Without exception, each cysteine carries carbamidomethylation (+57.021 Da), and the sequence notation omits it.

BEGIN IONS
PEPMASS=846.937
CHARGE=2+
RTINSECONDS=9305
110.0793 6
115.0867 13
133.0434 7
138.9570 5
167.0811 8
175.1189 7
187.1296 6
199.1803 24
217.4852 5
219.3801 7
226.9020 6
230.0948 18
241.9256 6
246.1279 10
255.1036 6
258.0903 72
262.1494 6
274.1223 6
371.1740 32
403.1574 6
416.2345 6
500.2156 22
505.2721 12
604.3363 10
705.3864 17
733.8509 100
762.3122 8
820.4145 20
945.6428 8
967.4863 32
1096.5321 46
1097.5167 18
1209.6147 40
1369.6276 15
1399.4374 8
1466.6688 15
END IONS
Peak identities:
y1 +R 175.1189
y2 +S 262.1494
y5 +GSV 505.2721
y6 +V 604.3363
y7 +T 705.3864
y8 +D 820.4145
y9 +F 967.4863
y10 +E 1096.5321
y11 +I 1209.6147
y12 +C 1369.6276
y13 +P 1466.6688
y13^2+ 733.8509
a2 199.1803
internal PC-28 230.0948
internal CI-28 246.1279
internal PC 258.0903
internal CI 274.1223
internal IPC 371.1740
internal PCIE 500.2156
internal PCIEFD 762.3122
imm. C(cam) 133.0434
Candidate: LIPCIEFDTVGSVSR [99%]
Modifications: only the fixed ones
Formula: C74H121N19O24S
Monoisotopic mass: 1691.8553 Da
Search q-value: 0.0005
Specificity: one end was not made by the enzyme
Residues whose order the peaks leave open: G11-V13

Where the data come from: This one is from Physcomitrium patens. Digestion was done with trypsin. Instrument and fragmentation method: Q Exactive, HCD.